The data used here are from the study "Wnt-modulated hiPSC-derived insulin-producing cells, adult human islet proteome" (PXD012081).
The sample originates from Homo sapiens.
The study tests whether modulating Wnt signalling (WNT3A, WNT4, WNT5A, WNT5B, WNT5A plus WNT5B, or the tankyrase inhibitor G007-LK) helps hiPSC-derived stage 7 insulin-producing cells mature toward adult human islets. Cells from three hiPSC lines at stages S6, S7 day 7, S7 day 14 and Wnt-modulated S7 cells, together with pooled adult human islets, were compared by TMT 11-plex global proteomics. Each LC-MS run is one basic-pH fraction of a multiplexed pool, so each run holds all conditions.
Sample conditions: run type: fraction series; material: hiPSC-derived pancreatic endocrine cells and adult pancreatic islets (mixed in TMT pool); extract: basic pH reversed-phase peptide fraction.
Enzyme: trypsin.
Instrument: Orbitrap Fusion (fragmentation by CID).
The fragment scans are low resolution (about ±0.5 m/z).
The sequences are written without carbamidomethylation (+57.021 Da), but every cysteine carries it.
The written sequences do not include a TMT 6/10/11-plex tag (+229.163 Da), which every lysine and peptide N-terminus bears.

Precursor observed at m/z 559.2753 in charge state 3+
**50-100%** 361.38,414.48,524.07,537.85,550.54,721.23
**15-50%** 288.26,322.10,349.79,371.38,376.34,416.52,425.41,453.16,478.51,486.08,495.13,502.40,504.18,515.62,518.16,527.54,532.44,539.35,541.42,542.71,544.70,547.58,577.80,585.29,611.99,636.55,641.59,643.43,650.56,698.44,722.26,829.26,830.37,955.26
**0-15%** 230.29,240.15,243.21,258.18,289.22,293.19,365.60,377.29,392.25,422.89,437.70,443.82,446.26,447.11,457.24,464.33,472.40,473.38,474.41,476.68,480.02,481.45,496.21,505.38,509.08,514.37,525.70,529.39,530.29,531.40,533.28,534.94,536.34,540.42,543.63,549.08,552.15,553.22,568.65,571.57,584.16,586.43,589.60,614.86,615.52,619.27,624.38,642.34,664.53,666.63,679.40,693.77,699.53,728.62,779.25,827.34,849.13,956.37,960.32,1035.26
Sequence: NIQLEQPCECR
P(correct): 99%
Mods: only the fixed ones | Molecular formula: C65[13C]4H115N20[15N]O23S2 | Calculated mass: 1674.8021 Da | Matched intensity: 23% | Cleavages seen: 7 of 10 | Organism: Homo sapiens | Residues the ladder does not order: N1-I2, E9-R11
Fragment annotation: y5 721.23; b5^2 414.48; y5^2 361.38; b3 585.29; b4 698.44; b6^2 478.51; y5 M+1 722.26; y6^2 425.41; b5 827.34; b3 M+1 586.43; b2 457.24; b4 M+1 699.53; y4 624.38; y3 464.33; y7-H2O 960.32